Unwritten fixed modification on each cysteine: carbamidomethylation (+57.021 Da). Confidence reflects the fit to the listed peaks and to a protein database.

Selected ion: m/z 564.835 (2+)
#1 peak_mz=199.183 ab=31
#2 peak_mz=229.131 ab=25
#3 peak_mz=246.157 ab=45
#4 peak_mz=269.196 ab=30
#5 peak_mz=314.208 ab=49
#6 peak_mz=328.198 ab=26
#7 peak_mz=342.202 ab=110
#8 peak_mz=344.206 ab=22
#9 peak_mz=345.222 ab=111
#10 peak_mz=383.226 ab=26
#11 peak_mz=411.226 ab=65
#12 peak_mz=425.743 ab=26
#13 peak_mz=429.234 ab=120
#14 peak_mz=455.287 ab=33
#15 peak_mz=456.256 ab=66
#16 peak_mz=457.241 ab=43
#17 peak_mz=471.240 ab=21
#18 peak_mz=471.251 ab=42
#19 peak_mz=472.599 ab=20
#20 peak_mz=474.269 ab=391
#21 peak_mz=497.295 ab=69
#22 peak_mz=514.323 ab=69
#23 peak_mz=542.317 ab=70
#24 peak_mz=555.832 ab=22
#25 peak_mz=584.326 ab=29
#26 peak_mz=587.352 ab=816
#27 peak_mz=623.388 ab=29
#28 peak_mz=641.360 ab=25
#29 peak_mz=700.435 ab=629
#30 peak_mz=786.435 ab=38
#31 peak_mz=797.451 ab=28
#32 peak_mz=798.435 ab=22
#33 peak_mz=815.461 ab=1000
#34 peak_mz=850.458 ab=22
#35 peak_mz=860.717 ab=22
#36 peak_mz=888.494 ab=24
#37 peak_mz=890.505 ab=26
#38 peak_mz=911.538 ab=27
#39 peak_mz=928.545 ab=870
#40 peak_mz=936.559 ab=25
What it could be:
- SLLDLIEVAR, probability 99%
Modified residues: none
Molecular formula: C50H89N13O16
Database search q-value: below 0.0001
Observed mass: 1127.655 Da
Annotated peaks: y2-NH3 = 229.131, y2 = 246.157, b3 = 314.208, y3-NH3 = 328.198, internal LLD = 342.202, y3 = 345.222, b4-H2O = 411.226, b4 = 429.234, internal LLDL = 455.287, y4-H2O = 456.256, y4-NH3 = 457.241, y4 = 474.269, a5 = 514.323, b5 = 542.317, precursor-H2O++ = 555.832, y5 = 587.352, y6 = 700.435, y7-H2O = 797.451, y7-NH3 = 798.435, y7 = 815.461, y8 = 928.545

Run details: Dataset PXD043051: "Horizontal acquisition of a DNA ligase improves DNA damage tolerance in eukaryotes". The origin of the sample is Adineta vaga. Experimental condition: material: whole animal soluble protein extract. Cleaved with trypsin. Data acquired on timsTOF Pro.